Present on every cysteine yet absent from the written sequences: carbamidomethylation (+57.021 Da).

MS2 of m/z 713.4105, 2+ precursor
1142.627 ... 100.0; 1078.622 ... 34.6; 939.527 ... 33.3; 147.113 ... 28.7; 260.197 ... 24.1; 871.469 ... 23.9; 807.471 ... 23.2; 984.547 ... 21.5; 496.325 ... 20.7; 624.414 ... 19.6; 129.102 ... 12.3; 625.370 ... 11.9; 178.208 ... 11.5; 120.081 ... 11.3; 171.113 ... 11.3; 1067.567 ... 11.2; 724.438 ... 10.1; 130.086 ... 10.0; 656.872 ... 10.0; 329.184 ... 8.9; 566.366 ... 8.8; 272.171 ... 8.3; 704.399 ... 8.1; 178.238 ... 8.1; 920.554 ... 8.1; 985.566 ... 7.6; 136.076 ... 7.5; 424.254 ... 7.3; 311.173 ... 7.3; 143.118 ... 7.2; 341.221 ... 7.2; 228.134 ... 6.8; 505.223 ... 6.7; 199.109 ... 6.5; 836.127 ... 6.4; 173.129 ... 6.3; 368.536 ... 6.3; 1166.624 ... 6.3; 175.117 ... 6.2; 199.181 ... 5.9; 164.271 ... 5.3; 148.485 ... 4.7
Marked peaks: y1-H2O 129.102, y1-NH3 130.086, a2 143.118, y1 147.113, b2 171.113, int GIG 228.134, y2 260.197, int GIGT 329.184, b4 341.221, b5-H2O 424.254, y4 496.325, y5 625.370, y12²⁺ 656.872, precursor-H2O²⁺ 704.399, y6 724.438, y7-CH4SO 807.471, y7 871.469, y8-CH4SO 920.554, y8 984.547, b10 1067.567, y10-CH4SO 1078.622, y10 1142.627, b11 1166.624
Best match: LGIGTLM[Oxidation]VEHVLK
Confidence: almost certain
Modified residues: oxidation on M7
Elemental formula: C64H112N16O18S
Share of listed intensity explained: 70%
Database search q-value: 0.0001
Precursor neutral mass: 1424.806 Da

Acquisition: Organisms in this study: Spodoptera frugiperda and Trichoplusia ni. Sample details: strain: High Five; material: cells; extract: tryptic peptides, high pH reversed-phase prefractionated; method: MaxQuant Andromeda peak list, HCD FTMS. Digest: trypsin. The peak lists were processed by MaxQuant, which moves fragments of known charge to their 1+ m/z.